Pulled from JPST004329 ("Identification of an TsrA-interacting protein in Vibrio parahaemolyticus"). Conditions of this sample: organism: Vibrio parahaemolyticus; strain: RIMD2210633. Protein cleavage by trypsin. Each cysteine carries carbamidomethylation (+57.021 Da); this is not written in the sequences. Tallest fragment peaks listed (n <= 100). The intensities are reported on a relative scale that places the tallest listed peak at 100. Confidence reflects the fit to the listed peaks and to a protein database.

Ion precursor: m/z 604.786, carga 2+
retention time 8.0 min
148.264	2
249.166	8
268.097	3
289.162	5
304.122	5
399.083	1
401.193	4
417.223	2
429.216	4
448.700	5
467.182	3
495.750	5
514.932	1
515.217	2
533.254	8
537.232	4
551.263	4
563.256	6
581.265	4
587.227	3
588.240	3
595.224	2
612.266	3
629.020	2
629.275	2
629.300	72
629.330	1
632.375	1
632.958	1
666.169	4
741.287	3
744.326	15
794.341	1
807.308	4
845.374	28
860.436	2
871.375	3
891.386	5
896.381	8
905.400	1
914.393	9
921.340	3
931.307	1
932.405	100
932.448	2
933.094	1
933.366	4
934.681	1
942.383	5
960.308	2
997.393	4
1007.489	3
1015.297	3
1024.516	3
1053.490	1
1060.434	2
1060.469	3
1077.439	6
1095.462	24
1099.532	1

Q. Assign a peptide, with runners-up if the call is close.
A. IYSTDPDAGNR (99%)

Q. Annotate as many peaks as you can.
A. 289.162 y2, 417.223 y4, 629.300 y6, 744.326 y7, 845.374 y8, 932.405 y9, 1095.462 y10, 515.217 y5-NH3, 914.393 y9-H2O

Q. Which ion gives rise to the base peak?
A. Assignment for m/z 932.405: y9, i.e. the last 9 residues (STDPDAGNR), charge 1+.

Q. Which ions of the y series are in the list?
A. y2, y4, y6, y7, y8, y9 and y10.

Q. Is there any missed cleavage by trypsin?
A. No missed sites.